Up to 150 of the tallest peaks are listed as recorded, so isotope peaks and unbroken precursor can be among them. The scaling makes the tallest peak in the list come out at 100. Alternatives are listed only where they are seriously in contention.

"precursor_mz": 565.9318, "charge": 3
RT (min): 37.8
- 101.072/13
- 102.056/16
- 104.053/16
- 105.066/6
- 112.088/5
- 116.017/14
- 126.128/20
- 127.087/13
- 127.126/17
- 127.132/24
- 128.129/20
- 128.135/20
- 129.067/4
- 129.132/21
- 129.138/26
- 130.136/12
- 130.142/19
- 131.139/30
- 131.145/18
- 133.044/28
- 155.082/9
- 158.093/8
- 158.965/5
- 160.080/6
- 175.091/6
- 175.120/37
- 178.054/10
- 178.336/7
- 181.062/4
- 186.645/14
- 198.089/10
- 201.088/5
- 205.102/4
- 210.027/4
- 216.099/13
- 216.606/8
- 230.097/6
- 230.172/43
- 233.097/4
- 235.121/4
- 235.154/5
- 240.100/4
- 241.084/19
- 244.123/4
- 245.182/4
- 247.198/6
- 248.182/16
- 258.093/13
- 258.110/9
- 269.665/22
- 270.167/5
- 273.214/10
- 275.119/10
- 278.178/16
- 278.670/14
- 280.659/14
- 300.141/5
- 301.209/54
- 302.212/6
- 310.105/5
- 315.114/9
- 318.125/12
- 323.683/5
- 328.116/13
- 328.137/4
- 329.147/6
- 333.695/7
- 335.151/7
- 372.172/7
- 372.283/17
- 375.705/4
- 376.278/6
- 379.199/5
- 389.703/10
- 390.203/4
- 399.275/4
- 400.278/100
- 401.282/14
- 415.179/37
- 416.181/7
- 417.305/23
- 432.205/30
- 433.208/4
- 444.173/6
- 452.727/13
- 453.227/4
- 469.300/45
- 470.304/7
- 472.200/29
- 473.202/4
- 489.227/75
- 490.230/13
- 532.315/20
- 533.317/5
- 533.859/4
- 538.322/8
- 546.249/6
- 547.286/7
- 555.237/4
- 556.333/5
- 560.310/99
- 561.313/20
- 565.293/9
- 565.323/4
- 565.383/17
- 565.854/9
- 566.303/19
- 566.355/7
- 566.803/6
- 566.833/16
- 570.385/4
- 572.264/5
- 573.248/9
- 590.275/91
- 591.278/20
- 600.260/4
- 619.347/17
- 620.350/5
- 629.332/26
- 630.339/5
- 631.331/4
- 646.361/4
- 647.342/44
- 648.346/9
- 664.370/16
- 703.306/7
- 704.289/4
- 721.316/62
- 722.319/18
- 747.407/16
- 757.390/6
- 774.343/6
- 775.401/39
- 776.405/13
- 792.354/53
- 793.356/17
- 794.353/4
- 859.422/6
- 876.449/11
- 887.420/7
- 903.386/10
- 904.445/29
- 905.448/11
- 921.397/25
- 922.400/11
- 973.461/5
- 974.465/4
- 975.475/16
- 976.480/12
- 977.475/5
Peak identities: 175.120: y1, 335.151: y2, 432.205: y3, 216.606: y3^2, 489.227: y4, 590.275: y5, 721.316: y6, 792.354: y7, 921.397: y8, 301.209: b1, 400.278: b2, 560.310: b3, 647.342: b4, 775.401: b5, 904.445: b6, 975.475: b7, 158.093: y1-NH3, 318.125: y2-NH3, 415.179: y3-NH3, 472.200: y4-NH3, 572.264: y5-H2O, 573.248: y5-NH3, 703.306: y6-H2O, 704.289: y6-NH3, 774.343: y7-H2O, 903.386: y8-H2O, 629.332: b4-H2O, 757.390: b5-H2O, 887.420: b6-NH3, 273.214: a1, 372.283: a2, 532.315: a3, 619.347: a4, 747.407: a5, 876.449: a6, 127.087: internal-GP-CO, 155.082: internal-GP, 198.089: internal-SQ-H2O, 201.088: internal-EA, 205.102: internal-MT-CO, 216.099: internal-SQ, 230.097: internal-PC[+57.0215]-CO, 233.097: internal-MT, 240.100: internal-QE-H2O, 258.093: internal-PC[+57.0215], 258.110: internal-QE, 315.114: internal-GPC[+57.0215], 329.147: internal-QEA, 416.181: internal-SQEA, 101.072: Q immonium, 102.056: E immonium, 104.053: M immonium, 112.088: R-NH3 immonium, 133.044: C(cam) immonium, 230.172: cleaved tag, 126.128: reporter, 127.126: reporter, 127.132: reporter, 128.129: reporter, 128.135: reporter, 129.132: reporter, 129.138: reporter, 130.136: reporter, 130.142: reporter, 131.139: reporter, 131.145: reporter, 302.212: b1 isotope, 401.282: b2 isotope, 433.208: y3 isotope, 473.202: y4-NH3 isotope, 490.230: y4 isotope, 533.317: a3 isotope, 561.313: b3 isotope, 591.278: y5 isotope, 620.350: a4 isotope, 630.339: b4-H2O isotope, 648.346: b4 isotope, 722.319: y6 isotope, 776.405: b5 isotope, 793.356: y7 isotope, 794.353: y7 2nd isotope, 905.448: b6 isotope, 922.400: y8 isotope, 976.480: b7 isotope, 977.475: b7 2nd isotope
Hits:
* [+229.1629]-AVC[+57.0215]SQEAMTGPC[+57.0215]R, probability 0.99
Mods: a TMT 6/10/11-plex tag on the N-terminus, carbamidomethylation on C3 and carbamidomethylation on C12; Chemical formula: C64[13C]4H115N20[15N]O23S3; Matched intensity: 75%; Cleavages seen: 12 of 12; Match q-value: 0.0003; Order not shown by the fragments: none

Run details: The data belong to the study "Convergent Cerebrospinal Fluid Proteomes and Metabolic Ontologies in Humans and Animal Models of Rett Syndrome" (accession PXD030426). Species listed for the study: Homo sapiens and Rattus norvegicus. Peptides were produced with trypsin as the protease. Instrument and fragmentation method: Orbitrap Fusion Lumos, HCD.